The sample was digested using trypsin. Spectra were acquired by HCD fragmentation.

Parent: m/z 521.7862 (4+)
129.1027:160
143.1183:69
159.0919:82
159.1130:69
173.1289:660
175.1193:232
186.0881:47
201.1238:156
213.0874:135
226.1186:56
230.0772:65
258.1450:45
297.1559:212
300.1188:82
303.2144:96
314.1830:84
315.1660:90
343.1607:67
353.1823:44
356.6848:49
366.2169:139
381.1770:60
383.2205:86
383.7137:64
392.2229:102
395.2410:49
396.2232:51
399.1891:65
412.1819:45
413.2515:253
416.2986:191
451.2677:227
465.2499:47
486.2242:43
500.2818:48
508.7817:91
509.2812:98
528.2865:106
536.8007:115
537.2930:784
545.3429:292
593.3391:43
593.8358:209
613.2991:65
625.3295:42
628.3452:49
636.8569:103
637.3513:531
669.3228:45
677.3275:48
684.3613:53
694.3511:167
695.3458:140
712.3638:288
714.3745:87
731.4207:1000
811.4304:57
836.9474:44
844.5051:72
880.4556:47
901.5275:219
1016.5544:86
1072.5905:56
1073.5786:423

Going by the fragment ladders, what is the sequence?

The precursor sits at m/z 521.7862 with charge 4+, so the neutral mass is 2083.116 Da.

y ladder as read from the C-terminus, with water plus a proton (19.018) as the base:
y1 175.1193: +156.1015 = R
y2 303.2144: +128.0951 = K
y3 416.2986: +113.0842 = L/I
y4 545.3429: +129.0443 = E
y5 731.4207: +186.0778 = W
y6 844.5051: +113.0844 = L/I
y7 901.5275: +57.0224 = G
y8 1016.5544: +115.0269 = maybe D
y9 1073.5786: +57.0242 = G
MH+ minus the last y ion: 1010.54 = an unassigned stretch

b ions read from the N-terminal end; the starting point is a proton (1.007):
b2 186.0881: +185.0808 = a gap (could be A + N, or G + Q, in either order)
b3 314.1830: +128.0949 = K
b4 413.2515: +99.0685 = V
b6 625.3295: +212.0780 = a gap (could be D + P, in either order)
b7 712.3638: +87.0343 = S
b8 811.4304: +99.0666 = V

The complement of y 1073.5786 lies 200.12 from b 811.4304: a gap (could be L/I + S, or T + V, in either order)

Partial sequence: [gap 185.0808]KV[gap 212.0780]SV[gap 200.12]G[gap 115.0269]GLWELKR. Leu and Ile weigh the same, so both are written L.

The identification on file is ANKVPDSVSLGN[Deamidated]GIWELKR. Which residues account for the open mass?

Gap 185.0808 -> AN (185.080)
Gap 212.0780 -> PD (212.080)
Gap 200.12 -> SL (200.116)
Gap 115.0269 -> N[Deamidated] (115.027)
Total: 2083.106 Da calculated, 2083.116 Da from the precursor.

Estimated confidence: 0.99
Identified fragments: 159.0919 imm(W) | 173.1289 internal SL-CO | 175.1193 y1+ | 186.0881 b2+ | 201.1238 internal SL | 213.0874 internal PD | 230.0772 internal GN[Deamidated]G | 258.1450 internal SLG | 297.1559 b3-NH3+ | 300.1188 internal PDS | 303.2144 y2+ | 314.1830 b3+ | 343.1607 internal LGN[Deamidated]G | 356.6848 b7++ | 366.2169 y5++ | 395.2410 b4-H2O+ | 396.2232 y10+++ | 399.1891 internal VPDS | 413.2515 b4+ | 416.2986 y3+ | 451.2677 y7++ | 486.2242 internal PDSVS | 508.7817 y8++ | 509.2812 y8++ 13C | 528.2865 y9-H2O++ | 537.2930 y9++ | 545.3429 y4+ | 593.8358 y10++ | 625.3295 b6+ | 628.3452 y11-H2O++ | 637.3513 y11++ | 694.3511 b7-H2O+ | 695.3458 b7-NH3+ | 712.3638 b7+ | 731.4207 y5+ | 811.4304 b8+ | 844.5051 y6+ | 880.4556 b9-H2O+ | 901.5275 y7+ | 1016.5544 y8+ | 1073.5786 y9+